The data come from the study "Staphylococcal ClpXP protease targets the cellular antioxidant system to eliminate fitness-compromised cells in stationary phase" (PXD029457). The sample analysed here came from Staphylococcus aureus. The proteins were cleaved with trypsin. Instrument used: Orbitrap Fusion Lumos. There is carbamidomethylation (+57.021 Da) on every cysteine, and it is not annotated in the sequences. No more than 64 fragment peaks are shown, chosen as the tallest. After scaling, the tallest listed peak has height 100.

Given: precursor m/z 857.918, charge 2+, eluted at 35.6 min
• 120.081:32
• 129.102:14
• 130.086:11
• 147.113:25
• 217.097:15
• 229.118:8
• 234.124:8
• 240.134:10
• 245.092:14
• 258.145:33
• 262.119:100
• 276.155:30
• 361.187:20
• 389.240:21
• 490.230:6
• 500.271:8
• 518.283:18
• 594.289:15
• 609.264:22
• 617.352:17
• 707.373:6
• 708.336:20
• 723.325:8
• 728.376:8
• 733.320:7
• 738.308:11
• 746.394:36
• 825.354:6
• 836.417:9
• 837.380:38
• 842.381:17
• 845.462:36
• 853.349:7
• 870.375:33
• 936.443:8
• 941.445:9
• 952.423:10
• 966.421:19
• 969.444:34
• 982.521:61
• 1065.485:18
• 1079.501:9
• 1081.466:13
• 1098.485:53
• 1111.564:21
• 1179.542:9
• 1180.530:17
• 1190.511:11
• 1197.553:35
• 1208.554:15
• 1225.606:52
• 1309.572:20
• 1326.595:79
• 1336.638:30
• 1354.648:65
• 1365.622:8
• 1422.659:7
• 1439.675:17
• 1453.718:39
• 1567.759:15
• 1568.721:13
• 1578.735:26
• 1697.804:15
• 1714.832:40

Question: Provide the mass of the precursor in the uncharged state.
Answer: Using (m/z − 1.00728) × 2, the mass is 1713.821 Da.

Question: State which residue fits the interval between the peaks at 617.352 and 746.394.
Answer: Delta = 129.042; match: glutamate (E) (residue mass 129.043).

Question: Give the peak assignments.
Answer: 147.113 (y1), 276.155 (y2), 389.240 (y3), 518.283 (y4), 617.352 (y5), 746.394 (y6), 845.462 (y7), 982.521 (y8), 1111.564 (y9), 1225.606 (y10), 1354.648 (y11), 1453.718 (y12), 1567.759 (y13), 262.119 (b2), 361.187 (b3), 490.230 (b4), 733.320 (b6), 870.375 (b7), 969.444 (b8), 1098.485 (b9), 1197.553 (b10), 1326.595 (b11), 1439.675 (b12), 1568.721 (b13), 129.102 (y1-H2O), 130.086 (y1-NH3), 258.145 (y2-H2O), 500.271 (y4-H2O), 728.376 (y6-H2O), 1336.638 (y11-H2O), 245.092 (b2-NH3), 853.349 (b7-NH3), 952.423 (b8-NH3), 1081.466 (b9-NH3), 1179.542 (b10-H2O), 1180.530 (b10-NH3), 1309.572 (b11-NH3), 1422.659 (b12-NH3), 234.124 (a2), 842.381 (a7), 941.445 (a8), 1714.832 (prec), 229.118 (internal VE), 120.081 (immonium F)

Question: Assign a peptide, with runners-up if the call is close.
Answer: FNVENEHVEVEIEK
ID confidence: confident, 99%

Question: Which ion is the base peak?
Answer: The ion b2 accounts for m/z 262.119: the first 2 residues (FN), charge 1+.

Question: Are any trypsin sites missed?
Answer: No missed cleavages.

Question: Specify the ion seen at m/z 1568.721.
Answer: m/z 1568.721 represents b13, namely the first 13 residues (FNVENEHVEVEIE), charge 1+.